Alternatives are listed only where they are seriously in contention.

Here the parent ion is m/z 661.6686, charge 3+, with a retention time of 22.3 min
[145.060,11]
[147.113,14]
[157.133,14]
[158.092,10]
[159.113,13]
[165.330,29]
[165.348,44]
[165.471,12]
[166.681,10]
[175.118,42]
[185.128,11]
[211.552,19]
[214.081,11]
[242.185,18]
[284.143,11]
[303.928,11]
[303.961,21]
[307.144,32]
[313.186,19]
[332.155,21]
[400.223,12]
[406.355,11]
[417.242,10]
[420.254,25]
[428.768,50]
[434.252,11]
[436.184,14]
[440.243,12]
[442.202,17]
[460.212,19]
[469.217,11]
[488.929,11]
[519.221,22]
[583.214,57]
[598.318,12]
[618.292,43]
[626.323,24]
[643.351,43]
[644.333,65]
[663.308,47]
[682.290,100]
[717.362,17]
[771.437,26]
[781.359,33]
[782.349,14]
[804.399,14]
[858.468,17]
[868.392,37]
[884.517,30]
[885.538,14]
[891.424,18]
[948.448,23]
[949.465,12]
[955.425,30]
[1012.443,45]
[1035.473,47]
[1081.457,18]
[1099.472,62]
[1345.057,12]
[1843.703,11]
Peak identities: y1 (147.113); y2 (307.144); y3 (436.184); y4 (583.214); y5 (682.290); y6 (781.359); y7 (868.392); y8 (955.425); y9 (1012.443); y10 (1099.472); b2 (242.185); b7 (771.437); b8 (884.517); y4-CH4SO (519.221); y5-CH4SO (618.292); y6-CH4SO (717.362); y8-CH4SO (891.424); y9-CH4SO (948.448); y10-CH4SO (1035.473); y10-H2O (1081.457); b8-NH3^2 (434.252)
Match: KLKETNGLSGSSVVM[Oxidation]EC[Carbamidomethyl]K
Certainty: 0.99
Modified residues: oxidation on M15 and carbamidomethylation on C17; Elemental formula: C81H143N23O30S2; Theoretical neutral mass: 1981.9813 Da; Mass error: +1.4 ppm; Intensity explained: 48%; Bonds covered: 12 of 17; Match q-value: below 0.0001; Species: Mus musculus; Neutral mass: 1981.984 Da

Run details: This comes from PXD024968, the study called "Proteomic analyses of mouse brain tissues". Organism(s): Mus musculus. Digestion enzyme: trypsin. Mass spectrometer Q Exactive HF, fragmentation HCD.